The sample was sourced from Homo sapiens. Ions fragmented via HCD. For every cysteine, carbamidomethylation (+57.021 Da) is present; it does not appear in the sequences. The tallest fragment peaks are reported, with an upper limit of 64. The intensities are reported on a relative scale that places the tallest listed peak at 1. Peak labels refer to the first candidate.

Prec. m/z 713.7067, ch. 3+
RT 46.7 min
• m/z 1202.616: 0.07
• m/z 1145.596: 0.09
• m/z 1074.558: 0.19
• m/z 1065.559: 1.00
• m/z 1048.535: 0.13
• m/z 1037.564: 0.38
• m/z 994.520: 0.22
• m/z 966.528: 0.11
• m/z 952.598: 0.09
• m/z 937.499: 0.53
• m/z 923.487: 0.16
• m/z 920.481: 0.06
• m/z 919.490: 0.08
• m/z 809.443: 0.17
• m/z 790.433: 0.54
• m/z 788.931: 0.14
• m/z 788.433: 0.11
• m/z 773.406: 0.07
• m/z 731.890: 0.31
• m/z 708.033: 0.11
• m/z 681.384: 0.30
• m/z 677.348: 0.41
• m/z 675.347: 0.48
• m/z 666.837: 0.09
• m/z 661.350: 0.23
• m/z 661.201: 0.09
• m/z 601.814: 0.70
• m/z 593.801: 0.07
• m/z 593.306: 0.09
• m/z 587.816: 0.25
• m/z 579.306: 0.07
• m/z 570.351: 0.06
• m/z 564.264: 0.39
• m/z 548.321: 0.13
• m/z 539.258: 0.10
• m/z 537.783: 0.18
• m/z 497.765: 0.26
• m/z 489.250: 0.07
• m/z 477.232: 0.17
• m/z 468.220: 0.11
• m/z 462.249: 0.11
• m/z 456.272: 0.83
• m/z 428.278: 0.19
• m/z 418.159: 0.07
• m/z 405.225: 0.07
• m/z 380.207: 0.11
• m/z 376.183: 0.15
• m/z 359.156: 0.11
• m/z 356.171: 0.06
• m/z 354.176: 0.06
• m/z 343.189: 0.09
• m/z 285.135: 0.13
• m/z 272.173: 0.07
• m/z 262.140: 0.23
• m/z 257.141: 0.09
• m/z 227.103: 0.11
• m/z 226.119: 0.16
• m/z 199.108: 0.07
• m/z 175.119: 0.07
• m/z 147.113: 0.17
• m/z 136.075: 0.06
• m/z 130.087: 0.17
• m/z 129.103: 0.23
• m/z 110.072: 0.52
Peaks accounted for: y1 +K = 147.11 | y2 +D = 262.14 | y3 +N = 376.18 | y4 +T = 477.23 | y5 +S = 564.26 | y6 +L = 677.35 | y7 +L = 790.43 | y8 +F = 937.50 | y9 +H = 1074.56 | y9^2+ = 537.78 | y10 +A = 1145.60 | b2 +RW = 343.19 | b3 +L = 456.27 | b5 +PQ = 681.38 | b6 +Q = 809.44 | b6^2+ = 405.23 | b7 +N = 923.49 | b7^2+ = 462.25 | b8 +A = 994.52 | b8^2+ = 497.77 | b9 +A = 1065.56 | b10 +H = 1202.62 | b10^2+ = 601.81 | b11^2+ +F = 675.35 | b12^2+ +L = 731.89 | b13^2+ +L = 788.43 | y1-H2O = 129.10 | y1-NH3 = 130.09 | y3-NH3 = 359.16 | y7-NH3 = 773.41 | y8-H2O = 919.49 | y8-NH3 = 920.48 | b8-NH3^2+ = 489.25 | b9-NH3 = 1048.54 | b10-NH3^2+ = 593.31 | b11-NH3^2+ = 666.84 | a3 = 428.28 | a8 = 966.53 | a9 = 1037.56 | parent-NH3^3+ = 708.03 | int(PQ) = 226.12 | int(HF-CO) = 257.14 | int(HF) = 285.14 | int(PQQ) = 354.18 | int(AHF) = 356.17 | int(STND) = 418.16 | int(PQQN) = 468.22 | int(PQQNA) = 539.26 | imm. H = 110.07 | b13^2+ iso1 = 788.93
Call: RWLPQQNAAHFLLSTNDK (very high, 99%)
Mods: none; Elemental formula: C96H147N29O27; Theoretical neutral mass: 2138.1021 Da; Matched intensity: 88%; Backbone bonds with an ion: 15 of 17; From protein: Serine/threonine-protein phosphatase 2A 55 kDa regulatory subunit B delta isoform (PPP2R2D, Q66LE6); Location: 106-123; Taxon: Homo sapiens; Stretches of unproven order: R1-W2, P4-Q5